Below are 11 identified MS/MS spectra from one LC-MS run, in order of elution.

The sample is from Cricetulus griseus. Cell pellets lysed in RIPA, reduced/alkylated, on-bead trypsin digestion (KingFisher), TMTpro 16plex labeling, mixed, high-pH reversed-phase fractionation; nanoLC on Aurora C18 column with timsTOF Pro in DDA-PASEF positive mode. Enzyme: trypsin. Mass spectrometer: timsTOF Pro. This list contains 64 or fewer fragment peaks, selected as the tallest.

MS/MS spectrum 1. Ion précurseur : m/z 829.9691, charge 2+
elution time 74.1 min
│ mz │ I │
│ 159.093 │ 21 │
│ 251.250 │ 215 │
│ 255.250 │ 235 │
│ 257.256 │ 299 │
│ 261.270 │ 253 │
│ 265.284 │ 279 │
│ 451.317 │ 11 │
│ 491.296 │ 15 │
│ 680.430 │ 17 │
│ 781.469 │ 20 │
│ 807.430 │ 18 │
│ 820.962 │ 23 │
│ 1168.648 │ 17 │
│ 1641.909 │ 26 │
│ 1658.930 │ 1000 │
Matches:
1. [TMTpro]-WGASTATTQK[TMTpro] (90%)
Calculated mass: 1657.9285 Da | Mass error: -2.9 ppm | Share of listed intensity explained: 47% | Observed mass: 1657.924 Da
Fragment assignments:
mz,ion
451.317,y1
680.430,y3
781.469,y4
1168.648,y9
491.296,b1
807.430,b5
820.962,precursor-18^2+
1658.930,precursor
159.093,Imm-W

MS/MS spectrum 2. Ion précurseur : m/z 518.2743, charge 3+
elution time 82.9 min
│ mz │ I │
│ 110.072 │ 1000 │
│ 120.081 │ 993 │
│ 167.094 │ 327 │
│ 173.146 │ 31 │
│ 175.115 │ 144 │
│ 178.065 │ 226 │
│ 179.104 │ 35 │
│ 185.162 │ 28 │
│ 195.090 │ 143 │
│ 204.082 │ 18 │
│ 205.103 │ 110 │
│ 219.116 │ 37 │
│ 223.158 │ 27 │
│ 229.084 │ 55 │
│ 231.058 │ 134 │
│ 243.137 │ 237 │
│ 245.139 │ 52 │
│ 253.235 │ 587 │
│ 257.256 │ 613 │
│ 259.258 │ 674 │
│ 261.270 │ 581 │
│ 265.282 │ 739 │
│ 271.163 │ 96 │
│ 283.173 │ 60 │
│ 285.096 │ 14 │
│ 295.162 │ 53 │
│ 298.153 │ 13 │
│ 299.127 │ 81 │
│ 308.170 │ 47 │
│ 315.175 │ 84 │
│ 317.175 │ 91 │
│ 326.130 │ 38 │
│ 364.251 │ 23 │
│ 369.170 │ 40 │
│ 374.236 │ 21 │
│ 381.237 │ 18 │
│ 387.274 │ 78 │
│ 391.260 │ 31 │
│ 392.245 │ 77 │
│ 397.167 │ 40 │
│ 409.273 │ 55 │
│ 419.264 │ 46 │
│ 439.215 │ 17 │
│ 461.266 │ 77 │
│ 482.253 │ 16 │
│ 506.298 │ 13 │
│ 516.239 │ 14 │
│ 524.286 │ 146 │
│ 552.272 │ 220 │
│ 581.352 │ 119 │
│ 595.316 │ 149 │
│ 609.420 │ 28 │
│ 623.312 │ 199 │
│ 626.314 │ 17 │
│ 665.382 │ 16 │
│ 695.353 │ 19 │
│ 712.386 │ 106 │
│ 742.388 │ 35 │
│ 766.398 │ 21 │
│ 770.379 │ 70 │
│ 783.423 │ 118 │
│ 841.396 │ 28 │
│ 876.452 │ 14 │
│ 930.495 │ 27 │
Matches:
1. [TMTpro]-SC[Carbamidomethyl]AFAMGHLVR (99%)
Calculated mass: 1551.7975 Da | Mass error: +2.3 ppm | Share of listed intensity explained: 38% | Source protein: Proteasome adapter and scaffold protein ECM29 (Ecpas, A0A9J7JAL6) | Observed mass: 1551.801 Da
Fragment assignments:
mz,ion
387.274,y3
581.352,y5
712.386,y6
783.423,y7
930.495,y8
392.245,b1
552.272,b2
623.312,b3
770.379,b4
695.353,y6-17
766.398,y7-17
364.251,a1
524.286,a2
595.316,a3
742.388,a4
308.170,int(GHL)
397.167,int(AMGH)
110.072,Imm-H
120.081,Imm-F

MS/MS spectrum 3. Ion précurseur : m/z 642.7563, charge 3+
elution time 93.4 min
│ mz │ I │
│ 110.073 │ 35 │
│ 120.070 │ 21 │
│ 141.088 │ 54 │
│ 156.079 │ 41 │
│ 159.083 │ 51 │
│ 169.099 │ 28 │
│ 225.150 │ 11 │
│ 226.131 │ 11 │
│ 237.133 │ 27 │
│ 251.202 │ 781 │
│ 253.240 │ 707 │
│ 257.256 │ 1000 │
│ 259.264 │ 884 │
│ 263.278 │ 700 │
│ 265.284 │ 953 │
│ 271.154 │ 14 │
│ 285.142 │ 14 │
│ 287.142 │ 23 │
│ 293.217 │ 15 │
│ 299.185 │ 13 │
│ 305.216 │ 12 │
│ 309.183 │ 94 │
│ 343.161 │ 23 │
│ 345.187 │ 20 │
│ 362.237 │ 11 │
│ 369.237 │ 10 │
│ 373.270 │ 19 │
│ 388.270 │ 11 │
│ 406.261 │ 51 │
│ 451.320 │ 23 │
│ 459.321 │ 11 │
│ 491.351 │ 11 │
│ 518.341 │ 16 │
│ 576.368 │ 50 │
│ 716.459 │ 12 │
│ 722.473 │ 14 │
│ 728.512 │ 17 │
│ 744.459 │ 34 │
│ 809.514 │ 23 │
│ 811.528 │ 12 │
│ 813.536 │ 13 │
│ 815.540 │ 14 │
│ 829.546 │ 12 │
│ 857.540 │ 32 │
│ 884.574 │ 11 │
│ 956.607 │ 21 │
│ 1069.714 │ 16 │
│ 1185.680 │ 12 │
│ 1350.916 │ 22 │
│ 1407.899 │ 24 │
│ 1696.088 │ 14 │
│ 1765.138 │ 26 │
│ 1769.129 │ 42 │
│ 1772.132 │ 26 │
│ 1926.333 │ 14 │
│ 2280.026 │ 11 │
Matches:
1. [TMTpro]-TIGPALVSK[TMTpro]K[TMTpro] (90%)
Calculated mass: 1925.2495 Da | Mass error: -1.3 ppm | Share of listed intensity explained: 5% | Observed mass: 1925.247 Da
Fragment assignments:
mz,ion
451.320,y1
1069.714,y4
1407.899,y8
406.261,b1
576.368,b3
744.459,b5
857.540,b6
956.607,b7
491.351,a2
716.459,a5
829.546,a6
305.216,whole tag

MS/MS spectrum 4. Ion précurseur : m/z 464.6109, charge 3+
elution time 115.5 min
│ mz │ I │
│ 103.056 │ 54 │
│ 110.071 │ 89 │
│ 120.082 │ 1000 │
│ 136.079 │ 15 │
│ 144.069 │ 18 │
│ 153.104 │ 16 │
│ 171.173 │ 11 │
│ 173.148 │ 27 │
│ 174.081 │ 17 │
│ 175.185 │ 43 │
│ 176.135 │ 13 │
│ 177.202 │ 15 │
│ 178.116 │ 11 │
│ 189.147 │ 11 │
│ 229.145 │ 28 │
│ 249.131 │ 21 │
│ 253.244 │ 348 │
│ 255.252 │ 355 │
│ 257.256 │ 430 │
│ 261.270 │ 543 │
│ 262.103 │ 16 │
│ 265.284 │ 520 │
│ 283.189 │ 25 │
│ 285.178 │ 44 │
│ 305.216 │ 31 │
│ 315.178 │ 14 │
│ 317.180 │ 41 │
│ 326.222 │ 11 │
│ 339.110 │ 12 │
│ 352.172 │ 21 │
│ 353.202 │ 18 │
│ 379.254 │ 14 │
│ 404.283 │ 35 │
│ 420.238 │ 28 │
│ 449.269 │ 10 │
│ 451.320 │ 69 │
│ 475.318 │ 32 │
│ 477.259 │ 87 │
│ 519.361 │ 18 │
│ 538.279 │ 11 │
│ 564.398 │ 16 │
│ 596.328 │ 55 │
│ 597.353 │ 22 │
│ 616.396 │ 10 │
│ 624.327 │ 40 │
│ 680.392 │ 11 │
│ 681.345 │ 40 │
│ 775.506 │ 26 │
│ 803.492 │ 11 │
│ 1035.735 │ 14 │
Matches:
1. [TMTpro]-DGFGFIK[TMTpro] (99%)
Calculated mass: 1390.8106 Da | Mass error: +0.2 ppm | Share of listed intensity explained: 31% | Observed mass: 1390.811 Da
Fragment assignments:
mz,ion
451.320,y1
564.398,y2
420.238,b1
477.259,b2
624.327,b3
681.345,b4
449.269,a2
596.328,a3
120.082,Imm-F

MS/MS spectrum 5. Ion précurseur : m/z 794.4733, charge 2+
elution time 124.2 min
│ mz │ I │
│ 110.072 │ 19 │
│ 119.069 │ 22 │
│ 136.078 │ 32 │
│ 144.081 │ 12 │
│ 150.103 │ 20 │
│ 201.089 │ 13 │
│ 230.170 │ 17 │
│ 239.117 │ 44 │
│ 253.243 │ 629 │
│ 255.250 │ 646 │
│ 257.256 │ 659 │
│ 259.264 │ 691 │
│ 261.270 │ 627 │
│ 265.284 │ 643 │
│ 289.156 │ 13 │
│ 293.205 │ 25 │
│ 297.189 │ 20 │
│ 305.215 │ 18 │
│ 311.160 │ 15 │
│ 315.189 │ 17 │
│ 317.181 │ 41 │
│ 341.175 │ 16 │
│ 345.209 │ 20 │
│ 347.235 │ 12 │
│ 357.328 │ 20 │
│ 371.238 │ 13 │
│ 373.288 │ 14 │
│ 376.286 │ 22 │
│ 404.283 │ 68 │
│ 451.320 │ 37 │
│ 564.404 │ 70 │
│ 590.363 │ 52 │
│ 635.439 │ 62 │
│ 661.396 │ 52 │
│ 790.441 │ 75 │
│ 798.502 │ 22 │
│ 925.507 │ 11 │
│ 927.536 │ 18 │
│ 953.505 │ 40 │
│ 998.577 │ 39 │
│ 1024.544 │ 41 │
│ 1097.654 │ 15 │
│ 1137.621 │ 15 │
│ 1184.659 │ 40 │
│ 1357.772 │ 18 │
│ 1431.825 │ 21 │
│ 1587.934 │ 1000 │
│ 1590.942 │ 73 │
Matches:
1. [TMTpro]-VWAEYALK[TMTpro] (90%)
Calculated mass: 1586.9318 Da | Mass error: +0.2 ppm | Share of listed intensity explained: 28% | Source protein: Pre-mRNA-processing-splicing factor 8 (Prpf8, A0A9J7GDA7) | Observed mass: 1586.932 Da
Fragment assignments:
mz,ion
451.320,y1
564.404,y2
635.439,y3
798.502,y4
927.536,y5
998.577,y6
1184.659,y7
404.283,b1
590.363,b2
661.396,b3
790.441,b4
953.505,b5
1024.544,b6
1137.621,b7
376.286,a1
925.507,a5
1587.934,precursor
136.078,Imm-Y
305.215,whole tag

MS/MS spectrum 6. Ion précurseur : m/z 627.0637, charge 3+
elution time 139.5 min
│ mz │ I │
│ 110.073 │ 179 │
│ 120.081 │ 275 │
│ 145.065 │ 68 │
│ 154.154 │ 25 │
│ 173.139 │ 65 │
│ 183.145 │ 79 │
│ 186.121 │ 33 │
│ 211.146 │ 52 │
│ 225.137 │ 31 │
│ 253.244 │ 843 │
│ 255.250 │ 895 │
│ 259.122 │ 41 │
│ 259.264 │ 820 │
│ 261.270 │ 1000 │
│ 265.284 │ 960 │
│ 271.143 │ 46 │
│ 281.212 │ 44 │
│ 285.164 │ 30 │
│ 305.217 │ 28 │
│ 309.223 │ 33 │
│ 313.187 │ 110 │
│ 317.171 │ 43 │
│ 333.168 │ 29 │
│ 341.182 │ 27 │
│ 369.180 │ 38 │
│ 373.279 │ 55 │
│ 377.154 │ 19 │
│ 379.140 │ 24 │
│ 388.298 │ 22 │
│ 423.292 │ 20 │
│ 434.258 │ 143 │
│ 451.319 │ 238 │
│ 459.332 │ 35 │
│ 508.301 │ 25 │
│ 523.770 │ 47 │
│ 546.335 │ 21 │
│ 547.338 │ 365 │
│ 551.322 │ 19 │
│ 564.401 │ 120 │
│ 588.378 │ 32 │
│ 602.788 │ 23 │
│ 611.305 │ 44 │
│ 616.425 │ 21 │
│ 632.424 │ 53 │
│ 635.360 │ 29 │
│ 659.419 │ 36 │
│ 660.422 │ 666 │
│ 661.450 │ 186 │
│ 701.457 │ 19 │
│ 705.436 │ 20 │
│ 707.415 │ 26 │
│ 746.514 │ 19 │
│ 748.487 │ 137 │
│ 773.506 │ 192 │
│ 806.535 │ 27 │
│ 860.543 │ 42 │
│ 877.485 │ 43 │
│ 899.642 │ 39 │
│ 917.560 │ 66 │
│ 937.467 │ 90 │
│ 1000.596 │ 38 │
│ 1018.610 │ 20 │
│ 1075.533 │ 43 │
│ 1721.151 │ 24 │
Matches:
1. [TMTpro]-ELILSGTLSPIK[TMTpro] (99%)
Calculated mass: 1878.1687 Da | Mass error: +0.3 ppm | Share of listed intensity explained: 26% | Observed mass: 1878.169 Da
Fragment assignments:
mz,ion
451.319,y1
564.401,y2
661.450,y3
748.487,y4
434.258,b1
547.338,b2
660.422,b3
773.506,b4
860.543,b5
917.560,b6
1018.610,b7
1000.596,b7-18
632.424,a3

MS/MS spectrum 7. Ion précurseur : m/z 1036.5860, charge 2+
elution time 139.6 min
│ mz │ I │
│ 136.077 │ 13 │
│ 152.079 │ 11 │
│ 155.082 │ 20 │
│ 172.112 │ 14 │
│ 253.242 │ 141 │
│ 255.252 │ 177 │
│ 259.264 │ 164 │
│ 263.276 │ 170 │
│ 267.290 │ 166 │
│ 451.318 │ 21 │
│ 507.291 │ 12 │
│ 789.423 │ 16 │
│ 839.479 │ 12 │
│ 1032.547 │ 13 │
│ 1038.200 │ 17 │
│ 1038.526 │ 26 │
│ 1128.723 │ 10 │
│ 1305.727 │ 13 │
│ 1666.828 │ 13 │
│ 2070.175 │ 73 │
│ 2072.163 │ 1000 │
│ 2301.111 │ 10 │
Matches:
1. [TMTpro]-MAPGQLALFSVSDK[TMTpro] (90%)
Calculated mass: 2071.1633 Da | Mass error: -2.8 ppm | Share of listed intensity explained: 50% | Source protein: Bifunctional purine biosynthesis protein ATIC (Atic, G3I1V4) | Observed mass: 2071.157 Da
Fragment assignments:
mz,ion
451.318,y1
839.479,y5
507.291,b2
789.423,b5
2072.163,precursor

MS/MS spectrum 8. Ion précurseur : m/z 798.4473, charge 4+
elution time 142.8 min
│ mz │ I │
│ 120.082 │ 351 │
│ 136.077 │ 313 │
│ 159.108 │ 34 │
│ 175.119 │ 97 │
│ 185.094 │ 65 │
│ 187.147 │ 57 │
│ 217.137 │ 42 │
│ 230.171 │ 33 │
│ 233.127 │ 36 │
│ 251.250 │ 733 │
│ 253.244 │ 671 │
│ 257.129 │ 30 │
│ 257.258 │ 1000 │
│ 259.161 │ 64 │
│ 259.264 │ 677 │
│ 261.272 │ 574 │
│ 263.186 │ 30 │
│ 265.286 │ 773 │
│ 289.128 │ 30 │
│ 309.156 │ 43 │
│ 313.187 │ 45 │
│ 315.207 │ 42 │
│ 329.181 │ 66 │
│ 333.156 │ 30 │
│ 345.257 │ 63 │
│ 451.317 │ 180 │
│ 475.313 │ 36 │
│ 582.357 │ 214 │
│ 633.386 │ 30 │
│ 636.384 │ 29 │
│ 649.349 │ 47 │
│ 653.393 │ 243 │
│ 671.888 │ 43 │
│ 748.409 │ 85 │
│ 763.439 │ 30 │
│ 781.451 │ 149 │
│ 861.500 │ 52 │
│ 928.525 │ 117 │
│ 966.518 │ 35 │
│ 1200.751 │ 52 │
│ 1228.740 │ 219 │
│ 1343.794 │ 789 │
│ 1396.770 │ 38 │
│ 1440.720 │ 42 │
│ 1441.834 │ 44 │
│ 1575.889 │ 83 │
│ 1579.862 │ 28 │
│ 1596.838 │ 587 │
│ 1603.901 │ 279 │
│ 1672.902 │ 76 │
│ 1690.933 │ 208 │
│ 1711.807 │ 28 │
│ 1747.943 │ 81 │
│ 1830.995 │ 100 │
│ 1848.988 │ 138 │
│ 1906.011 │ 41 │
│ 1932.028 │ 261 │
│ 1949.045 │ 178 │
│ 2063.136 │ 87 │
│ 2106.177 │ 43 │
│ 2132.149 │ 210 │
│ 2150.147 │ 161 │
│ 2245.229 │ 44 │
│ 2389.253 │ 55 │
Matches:
1. [TMTpro]-AVTGYK[TMTpro]DPYSGTTISLFQAMK[TMTpro] (99%)
Calculated mass: 3189.7566 Da | Mass error: +1.1 ppm | Share of listed intensity explained: 41% | Observed mass: 3189.760 Da
Fragment assignments:
mz,ion
451.317,y1
582.357,y2
653.393,y3
781.451,y4
928.525,y5
671.888,y9^2+
475.313,b2
633.386,b4
1228.740,b6
1343.794,b7
1603.901,b9
1690.933,b10
1747.943,b11
1848.988,b12
2063.136,b14
2150.147,b15
763.439,y4-18
1672.902,b10-18
1830.995,b12-18
1932.028,b13-18
966.518,b13-18^2+
2132.149,b15-18
2245.229,b16-18
1200.751,a6
1575.889,a9
120.082,Imm-F
136.077,Imm-Y

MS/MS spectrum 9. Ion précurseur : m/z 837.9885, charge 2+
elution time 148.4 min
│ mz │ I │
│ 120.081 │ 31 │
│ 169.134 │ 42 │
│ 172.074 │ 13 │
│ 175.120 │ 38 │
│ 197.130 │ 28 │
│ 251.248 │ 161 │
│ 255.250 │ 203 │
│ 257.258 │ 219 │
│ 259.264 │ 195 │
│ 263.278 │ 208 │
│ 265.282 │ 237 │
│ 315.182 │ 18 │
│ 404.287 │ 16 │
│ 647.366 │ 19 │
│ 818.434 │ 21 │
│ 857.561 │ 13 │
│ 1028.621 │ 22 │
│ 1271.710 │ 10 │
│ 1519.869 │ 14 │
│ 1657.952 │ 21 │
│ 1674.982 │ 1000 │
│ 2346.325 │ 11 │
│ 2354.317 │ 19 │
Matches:
1. [TMTpro]-VQDGNPVILLFR (90%)
Calculated mass: 1673.9789 Da | Mass error: -9.8 ppm | Share of listed intensity explained: 46% | Source protein: Aladin (Aaas, G3HV48) | Observed mass: 1673.962 Da
Fragment assignments:
mz,ion
175.120,y1
857.561,y7
1028.621,y9
1271.710,y11
404.287,b1
647.366,b3
818.434,b5
1674.982,precursor
120.081,Imm-F

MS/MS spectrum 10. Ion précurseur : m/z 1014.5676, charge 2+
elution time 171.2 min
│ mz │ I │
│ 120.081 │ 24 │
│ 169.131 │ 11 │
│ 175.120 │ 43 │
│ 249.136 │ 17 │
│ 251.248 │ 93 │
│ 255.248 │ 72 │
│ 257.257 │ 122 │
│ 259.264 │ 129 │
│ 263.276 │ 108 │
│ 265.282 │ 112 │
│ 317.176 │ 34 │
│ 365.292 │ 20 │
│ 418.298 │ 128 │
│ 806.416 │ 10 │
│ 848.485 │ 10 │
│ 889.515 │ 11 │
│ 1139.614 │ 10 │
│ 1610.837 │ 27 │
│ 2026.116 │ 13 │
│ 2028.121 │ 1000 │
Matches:
1. [TMTpro]-IPWFQYPIIYDIR (90%)
Calculated mass: 2027.1205 Da | Mass error: +0.1 ppm | Share of listed intensity explained: 63% | Observed mass: 2027.121 Da
Fragment assignments:
mz,ion
175.120,y1
889.515,y7
1610.837,y12
418.298,b1
848.485,b4
1139.614,b6
2028.121,precursor
120.081,Imm-F

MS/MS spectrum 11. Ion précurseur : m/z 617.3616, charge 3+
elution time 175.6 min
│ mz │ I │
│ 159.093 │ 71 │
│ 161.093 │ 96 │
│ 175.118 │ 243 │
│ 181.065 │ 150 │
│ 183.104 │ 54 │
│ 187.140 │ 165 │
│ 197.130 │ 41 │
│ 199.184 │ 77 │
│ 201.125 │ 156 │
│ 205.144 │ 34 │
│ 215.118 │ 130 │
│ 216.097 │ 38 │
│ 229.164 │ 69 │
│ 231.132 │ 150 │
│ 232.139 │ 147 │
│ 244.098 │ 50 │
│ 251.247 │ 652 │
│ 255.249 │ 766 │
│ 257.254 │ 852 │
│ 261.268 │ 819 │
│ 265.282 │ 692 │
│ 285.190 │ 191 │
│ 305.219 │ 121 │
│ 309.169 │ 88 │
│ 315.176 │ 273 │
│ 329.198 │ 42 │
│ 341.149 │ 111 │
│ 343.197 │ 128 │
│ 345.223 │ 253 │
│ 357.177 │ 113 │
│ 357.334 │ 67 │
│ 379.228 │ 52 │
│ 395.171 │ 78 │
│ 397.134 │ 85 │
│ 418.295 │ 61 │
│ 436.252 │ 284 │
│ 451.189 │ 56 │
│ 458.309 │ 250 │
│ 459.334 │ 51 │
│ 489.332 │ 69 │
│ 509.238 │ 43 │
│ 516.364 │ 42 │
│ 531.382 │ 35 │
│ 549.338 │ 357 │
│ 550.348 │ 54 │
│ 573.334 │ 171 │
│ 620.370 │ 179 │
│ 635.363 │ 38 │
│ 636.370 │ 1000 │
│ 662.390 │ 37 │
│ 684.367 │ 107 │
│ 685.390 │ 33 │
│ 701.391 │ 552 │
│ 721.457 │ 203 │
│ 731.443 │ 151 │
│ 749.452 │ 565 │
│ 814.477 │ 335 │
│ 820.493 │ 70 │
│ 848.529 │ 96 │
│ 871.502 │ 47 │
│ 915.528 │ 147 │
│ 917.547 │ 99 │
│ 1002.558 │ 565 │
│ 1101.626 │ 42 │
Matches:
1. [TMTpro]-MLSLVSTLQDLIGR (99%)
Calculated mass: 1849.0668 Da | Mass error: -2.0 ppm | Share of listed intensity explained: 48% | Observed mass: 1849.063 Da
Fragment assignments:
mz,ion
175.118,y1
232.139,y2
345.223,y3
458.309,y4
573.334,y5
701.391,y6
814.477,y7
915.528,y8
1002.558,y9
1101.626,y10
436.252,b1
549.338,b2
636.370,b3
749.452,b4
848.529,b5
215.118,y2-17
684.367,y6-17
731.443,b4-18
917.547,b6-18
721.457,a4
201.125,int(LS)
343.197,int(TLQ)
357.177,int(LQD)